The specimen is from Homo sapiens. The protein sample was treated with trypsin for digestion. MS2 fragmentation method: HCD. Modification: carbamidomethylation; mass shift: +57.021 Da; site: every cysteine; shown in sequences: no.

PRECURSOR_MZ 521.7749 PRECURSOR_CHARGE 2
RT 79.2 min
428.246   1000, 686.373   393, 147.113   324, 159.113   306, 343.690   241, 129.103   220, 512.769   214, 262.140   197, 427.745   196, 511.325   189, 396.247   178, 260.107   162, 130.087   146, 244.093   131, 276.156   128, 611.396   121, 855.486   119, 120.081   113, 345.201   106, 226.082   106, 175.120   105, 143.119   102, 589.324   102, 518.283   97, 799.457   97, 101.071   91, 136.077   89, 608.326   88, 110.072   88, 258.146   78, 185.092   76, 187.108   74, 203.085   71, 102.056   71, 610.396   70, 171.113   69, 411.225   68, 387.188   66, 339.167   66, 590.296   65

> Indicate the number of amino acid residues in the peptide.
9 residues.

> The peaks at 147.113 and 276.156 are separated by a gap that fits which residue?
Subtraction gives 129.043, which matches the residue mass of glutamate (E) (129.043).

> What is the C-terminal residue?
Lysine, i.e. K.

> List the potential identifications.
QDLPALEEK - 0.99

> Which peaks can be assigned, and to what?
101.07 (a1+) | 102.06 (imm E) | 129.10 (y1-H2O+) | 130.09 (y1-NH3+) | 147.11 (y1+) | 226.08 (b2-H2O+) | 244.09 (b2+) | 258.15 (y2-H2O+) | 276.16 (y2+) | 339.17 (b3-H2O+) | 343.69 (y6++) | 387.19 (y3-H2O+) | 411.23 (int(PALE)) | 512.77 (parent-H2O++) | 518.28 (y4+) | 589.32 (y5+) | 686.37 (y6+) | 799.46 (y7+)

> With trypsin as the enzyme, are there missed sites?
Zero missed sites.

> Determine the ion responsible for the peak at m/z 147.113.
m/z 147.113 corresponds to y1+, i.e. the last residue (K), charge 1+.

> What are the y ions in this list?
y1, y2, y4, y5, y6 and y7.